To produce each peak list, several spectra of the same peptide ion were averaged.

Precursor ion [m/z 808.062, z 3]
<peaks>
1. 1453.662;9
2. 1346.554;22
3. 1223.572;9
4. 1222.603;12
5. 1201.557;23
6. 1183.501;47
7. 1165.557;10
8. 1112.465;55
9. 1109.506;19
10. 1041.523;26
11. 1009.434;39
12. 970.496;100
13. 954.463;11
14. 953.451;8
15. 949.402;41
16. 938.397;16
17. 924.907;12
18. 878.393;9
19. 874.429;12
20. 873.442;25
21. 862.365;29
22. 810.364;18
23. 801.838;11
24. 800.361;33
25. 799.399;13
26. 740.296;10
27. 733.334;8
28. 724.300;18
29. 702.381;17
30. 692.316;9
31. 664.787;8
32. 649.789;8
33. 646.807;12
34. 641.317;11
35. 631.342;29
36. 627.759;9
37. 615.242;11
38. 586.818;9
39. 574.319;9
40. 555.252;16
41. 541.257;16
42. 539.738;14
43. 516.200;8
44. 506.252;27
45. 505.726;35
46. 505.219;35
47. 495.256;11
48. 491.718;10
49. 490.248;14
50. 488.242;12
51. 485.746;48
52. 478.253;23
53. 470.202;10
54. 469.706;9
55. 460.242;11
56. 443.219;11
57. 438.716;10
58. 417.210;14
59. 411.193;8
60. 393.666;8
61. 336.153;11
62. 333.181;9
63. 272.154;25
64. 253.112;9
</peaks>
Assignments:
| m/z | ion |
|---|---|
| 443.219 | y4-H2O |
| 469.706 | b9++ |
| 470.202 | b9++ iso1 |
| 485.746 | y10++ |
| 505.219 | b10++ |
| 505.726 | b10++ iso1 |
| 574.319 | y5 |
| 631.342 | y6 |
| 702.381 | y7 |
| 799.399 | y8-NH3 |
| 873.442 | y9 |
| 924.907 | b19++ |
| 938.397 | b9 |
| 953.451 | y10-NH3 |
| 970.496 | y10 |
| 1009.434 | b10 |
| 1041.523 | y11 |
| 1201.557 | y12 |
Ranking:
1) ALNHSPSC[Carbamidomethyl]AAVLC[Carbamidomethyl]APGNAGIAQSR (confidence 0.90)
Formula: C99H164N34O33S2
Share of listed intensity explained: 39%
Cleavages seen: 9 of 23

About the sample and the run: The origin of the sample is Zea mays. For these spectra the fragmentation method was CID.